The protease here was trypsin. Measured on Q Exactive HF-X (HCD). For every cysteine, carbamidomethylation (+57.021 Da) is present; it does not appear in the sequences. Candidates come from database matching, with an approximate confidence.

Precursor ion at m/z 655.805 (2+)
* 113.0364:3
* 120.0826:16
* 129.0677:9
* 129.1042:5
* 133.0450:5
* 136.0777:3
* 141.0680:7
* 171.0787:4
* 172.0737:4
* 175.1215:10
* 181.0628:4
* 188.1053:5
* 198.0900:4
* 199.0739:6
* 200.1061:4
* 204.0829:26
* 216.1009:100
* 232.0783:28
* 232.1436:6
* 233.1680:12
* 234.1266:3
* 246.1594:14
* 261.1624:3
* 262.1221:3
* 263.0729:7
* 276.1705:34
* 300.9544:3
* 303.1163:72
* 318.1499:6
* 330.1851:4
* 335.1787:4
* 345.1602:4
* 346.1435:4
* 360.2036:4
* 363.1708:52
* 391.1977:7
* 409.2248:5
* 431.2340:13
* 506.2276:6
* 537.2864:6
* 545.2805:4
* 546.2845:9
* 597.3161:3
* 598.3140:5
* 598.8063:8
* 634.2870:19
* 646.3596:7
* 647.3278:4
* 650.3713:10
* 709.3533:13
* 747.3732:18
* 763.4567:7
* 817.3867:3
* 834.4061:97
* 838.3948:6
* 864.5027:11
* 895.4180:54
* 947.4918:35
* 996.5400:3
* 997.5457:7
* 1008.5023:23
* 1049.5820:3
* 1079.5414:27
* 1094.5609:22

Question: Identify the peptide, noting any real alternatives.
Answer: CAALGEYWQGR
Probability correct: 90%
Other contenders: n/a

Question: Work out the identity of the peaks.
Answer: y1 (175.1215) | y2 (232.1436) | y3 (360.2036) | y4 (546.2845) | y5 (709.3533) | y6 (838.3948) | y7 (895.4180) | y8 (1008.5023) | y9 (1079.5414) | b2 (232.0783) | b3 (303.1163) | a1 (133.0450) | a2 (204.0829) | imm(Y) (136.0777)
Probable second peptide in the scan: TNFISIQDDTR (2+, m/z 655.33): b2 (216.1009) | y2 (276.1705) | b3 (363.1708) | y3 (391.1977) | y4 (506.2276) | y5 (634.2870) | y6 (747.3732) | y7 (834.4061) | y8 (947.4918) | y9 (1094.5609)